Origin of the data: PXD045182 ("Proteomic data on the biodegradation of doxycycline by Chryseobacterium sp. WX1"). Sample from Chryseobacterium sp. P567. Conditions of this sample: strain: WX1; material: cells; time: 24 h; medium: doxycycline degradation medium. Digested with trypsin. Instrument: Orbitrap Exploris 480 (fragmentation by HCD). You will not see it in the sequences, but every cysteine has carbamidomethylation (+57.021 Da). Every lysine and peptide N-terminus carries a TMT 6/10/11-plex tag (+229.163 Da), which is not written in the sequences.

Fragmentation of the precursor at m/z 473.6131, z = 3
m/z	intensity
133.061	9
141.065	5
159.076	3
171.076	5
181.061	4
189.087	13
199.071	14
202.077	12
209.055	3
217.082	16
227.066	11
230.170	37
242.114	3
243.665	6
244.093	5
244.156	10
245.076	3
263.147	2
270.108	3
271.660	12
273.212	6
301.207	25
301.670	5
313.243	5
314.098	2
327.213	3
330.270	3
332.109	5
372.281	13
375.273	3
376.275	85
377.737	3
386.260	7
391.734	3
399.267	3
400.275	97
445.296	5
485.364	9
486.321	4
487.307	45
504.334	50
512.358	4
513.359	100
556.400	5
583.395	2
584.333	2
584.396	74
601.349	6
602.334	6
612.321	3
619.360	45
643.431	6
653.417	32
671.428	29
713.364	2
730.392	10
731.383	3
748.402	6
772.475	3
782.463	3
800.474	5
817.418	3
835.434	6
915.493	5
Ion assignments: 376.275 [y1+]; 504.334 [y2+]; 619.360 [y3+]; 748.402 [y4+]; 835.434 [y5+]; 301.207 [b1+]; 400.275 [b2+]; 513.359 [b3+]; 584.396 [b4+]; 671.428 [b5+]; 800.474 [b6+]; 915.493 [b7+]; 486.321 [y2-H2O+]; 487.307 [y2-NH3+]; 244.156 [y2-NH3++]; 601.349 [y3-H2O+]; 602.334 [y3-NH3+]; 301.670 [y3-NH3++]; 730.392 [y4-H2O+]; 731.383 [y4-NH3+]; 817.418 [y5-H2O+]; 653.417 [b5-H2O+]; 782.463 [b6-H2O+]; 273.212 [a1+]; 372.281 [a2+]; 485.364 [a3+]; 556.400 [a4+]; 643.431 [a5+]; 772.475 [a6+]; 141.065 [int AS-H2O]; 159.076 [int AS]; 189.087 [int SE-CO]; 199.071 [int SE-H2O]; 217.082 [int SE]; 227.066 [int ED-H2O]; 244.093 [int DQ]; 245.076 [int ED]; 314.098 [int SED-H2O]; 332.109 [int SED]; 230.170 [whole tag]
Best hit: AVIASEDQK (confidence 0.99)
Theoretical neutral mass: 1417.8182 Da | Intensity explained: 88% | Observed mass: 1417.817 Da | Residues whose order the peaks leave open: none